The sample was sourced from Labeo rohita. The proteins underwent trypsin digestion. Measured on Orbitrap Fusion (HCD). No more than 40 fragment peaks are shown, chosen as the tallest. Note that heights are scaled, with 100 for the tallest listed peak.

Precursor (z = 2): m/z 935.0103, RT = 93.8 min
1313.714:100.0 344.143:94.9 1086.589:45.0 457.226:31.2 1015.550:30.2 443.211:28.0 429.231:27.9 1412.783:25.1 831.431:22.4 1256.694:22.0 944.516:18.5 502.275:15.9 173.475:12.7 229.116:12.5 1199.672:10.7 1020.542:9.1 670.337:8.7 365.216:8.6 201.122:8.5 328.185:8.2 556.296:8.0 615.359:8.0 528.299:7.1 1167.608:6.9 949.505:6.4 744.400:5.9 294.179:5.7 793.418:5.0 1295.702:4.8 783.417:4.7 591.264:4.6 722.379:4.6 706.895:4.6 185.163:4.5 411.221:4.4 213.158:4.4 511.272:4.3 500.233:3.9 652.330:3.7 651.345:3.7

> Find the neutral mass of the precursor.
Computed: 1868.006 Da. Method: (m/z − 1.00728) × 2.

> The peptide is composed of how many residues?
18 residues long.

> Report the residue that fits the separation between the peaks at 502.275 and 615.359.
The observed gap, 113.084, agrees with the residue mass of leucine or isoleucine (L/I), 113.084.

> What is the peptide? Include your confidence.
  IDDLVGGLAALSELHAFK: 99%

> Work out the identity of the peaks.
185.163 internal-LV-CO
201.122 a2
213.158 internal-LV
229.116 b2
294.179 y2
328.185 internal-DLV
344.143 b3
365.216 y3
429.231 a4
443.211 internal-DDLV
457.226 b4
502.275 y4
528.299 a5
556.296 b5
615.359 y5
652.330 b7-H2O
670.337 b7
706.895 y14++
744.400 y6
783.417 b8
831.431 y7
944.516 y8
1015.550 y9
1086.589 y10
1199.672 y11
1256.694 y12
1295.702 y13-H2O
1313.714 y13
1412.783 y14

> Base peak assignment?
mz=1313.714; ion=y13; description=the last 13 residues (GGLAALSELHAFK), charge 1+